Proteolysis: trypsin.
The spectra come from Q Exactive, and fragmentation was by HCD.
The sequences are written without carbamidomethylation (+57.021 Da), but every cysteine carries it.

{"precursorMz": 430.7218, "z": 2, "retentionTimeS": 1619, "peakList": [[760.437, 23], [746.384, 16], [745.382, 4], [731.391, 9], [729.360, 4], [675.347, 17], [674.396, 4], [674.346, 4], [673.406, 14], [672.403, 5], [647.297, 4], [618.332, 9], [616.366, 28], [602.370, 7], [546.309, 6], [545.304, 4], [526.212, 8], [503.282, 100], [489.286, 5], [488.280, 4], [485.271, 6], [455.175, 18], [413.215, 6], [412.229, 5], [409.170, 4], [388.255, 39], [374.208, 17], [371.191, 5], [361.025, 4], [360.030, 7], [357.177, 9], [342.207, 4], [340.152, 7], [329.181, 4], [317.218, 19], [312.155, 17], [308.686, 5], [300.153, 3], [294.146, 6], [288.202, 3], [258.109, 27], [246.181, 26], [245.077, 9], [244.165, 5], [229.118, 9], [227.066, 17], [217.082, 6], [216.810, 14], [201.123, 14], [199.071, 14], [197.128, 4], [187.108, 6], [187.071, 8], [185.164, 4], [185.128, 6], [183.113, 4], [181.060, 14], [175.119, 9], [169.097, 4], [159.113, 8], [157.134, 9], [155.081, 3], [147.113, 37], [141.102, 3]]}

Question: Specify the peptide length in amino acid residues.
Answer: 8 residues in total.

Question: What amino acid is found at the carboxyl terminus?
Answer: Lysine (K).

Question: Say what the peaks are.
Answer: 147.113 [y1 +K], 246.181 [y2 +V], 317.218 [y3 +A], 388.255 [y4 +A], 503.282 [y5 +D], 616.366 [y6 +I], 308.686 [y6++], 731.391 [y7 +D], 245.077 [b2 +ED], 485.271 [y5-H2O], 227.066 [b2-H2O], 340.152 [b3-H2O], 455.175 [b4-H2O], 526.212 [b5-H2O], 217.082 [a2], 187.071 [int(DA)], 201.123 [int(DI-CO)], 229.118 [int(DI)], 258.109 [int(DAA)], 300.153 [int(IDA)], 357.177 [int(DAAV)], 371.191 [int(IDAA)]

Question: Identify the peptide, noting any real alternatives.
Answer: EDIDAAVK
Estimated probability: 99%